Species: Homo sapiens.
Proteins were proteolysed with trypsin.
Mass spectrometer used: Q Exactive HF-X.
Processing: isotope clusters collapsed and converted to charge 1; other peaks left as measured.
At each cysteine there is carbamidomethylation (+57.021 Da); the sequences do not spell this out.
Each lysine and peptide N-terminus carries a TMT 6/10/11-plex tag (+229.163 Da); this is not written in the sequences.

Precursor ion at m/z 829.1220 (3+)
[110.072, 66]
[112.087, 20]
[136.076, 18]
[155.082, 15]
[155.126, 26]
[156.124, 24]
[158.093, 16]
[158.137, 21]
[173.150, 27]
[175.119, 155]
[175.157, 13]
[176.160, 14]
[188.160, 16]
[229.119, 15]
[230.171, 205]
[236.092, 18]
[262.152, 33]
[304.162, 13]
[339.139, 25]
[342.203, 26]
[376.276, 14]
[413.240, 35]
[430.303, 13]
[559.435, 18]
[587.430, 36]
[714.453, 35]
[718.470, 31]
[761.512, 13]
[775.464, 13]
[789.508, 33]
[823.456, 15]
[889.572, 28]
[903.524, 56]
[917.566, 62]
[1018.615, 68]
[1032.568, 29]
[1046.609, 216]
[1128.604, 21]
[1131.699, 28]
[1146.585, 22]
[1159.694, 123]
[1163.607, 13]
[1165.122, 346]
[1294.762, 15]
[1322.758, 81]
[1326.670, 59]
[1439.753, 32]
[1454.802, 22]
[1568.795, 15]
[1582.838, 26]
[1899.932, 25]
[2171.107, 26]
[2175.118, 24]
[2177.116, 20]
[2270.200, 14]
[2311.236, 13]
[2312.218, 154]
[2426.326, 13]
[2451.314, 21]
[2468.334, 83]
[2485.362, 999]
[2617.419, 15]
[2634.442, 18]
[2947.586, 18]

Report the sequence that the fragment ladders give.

At charge 3+, a precursor m/z of 829.1220 gives a neutral mass of 2484.344 Da.

In the y series, reading runs from the C-terminus and begins at water plus a proton (19.018):
y1 175.119: +156.101 = R
y2 304.162: +129.043 = E
y4 775.464: +471.302 = a gap, perhaps K(+229.16) + N
y5 903.524: +128.060 = Q
y6 1032.568: +129.044 = E
y7 1163.607: +131.039 = M
y8 1326.670: +163.063 = Y
y9 1439.753: +113.083 = L/I
y10 1568.795: +129.042 = E
Final y -> MH+: 916.56 = a stretch that the mass alone does not identify

b ladder from the N-terminus, baseline proton = 1.007:
b1 587.430: +586.423 = K(+229.16) with the terminal +229.16
b2 718.470: +131.040 = M
b3 789.508: +71.038 = A
b4 917.566: +128.058 = Q
b5 1046.609: +129.043 = E
b6 1159.694: +113.085 = L/I
b7 1322.758: +163.064 = Y
b9 1582.838: +260.080 = a gap, perhaps E + M
b ion 2311.236: +728.398 = a stretch that the mass alone does not identify
From the final b ion to the full peptide (MH+, water subtracted): 156.10 = R

From these steps alone: KMAQELYMEQ[471.302 Da]ER. Each L may be isoleucine.

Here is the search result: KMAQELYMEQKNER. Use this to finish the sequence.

471.302 = K(+229.16)N (calculated 471.301)
The whole peptide comes to 2484.344 Da, against 2484.344 measured.

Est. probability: 0.99
Matched peaks:
parent 2485.362
b5 1046.609
intact tag 230.171
y1 175.119
b6 1159.694
b7 1322.758
a5 1018.615
b4 917.566
y8 1326.670
y5 903.524
b1 587.430
b3 789.508
y9 1439.753
b2 718.470
y6 1032.568
a4 889.572
a6 1131.699
b9 1582.838
y7-NH3 1146.585
imm R-NH3 112.087
imm Y 136.076
a1 559.435
y1-NH3 158.093
y10 1568.795
a7 1294.762
b13 2311.236
a3 761.512
y7 1163.607
y4 775.464
y2 304.162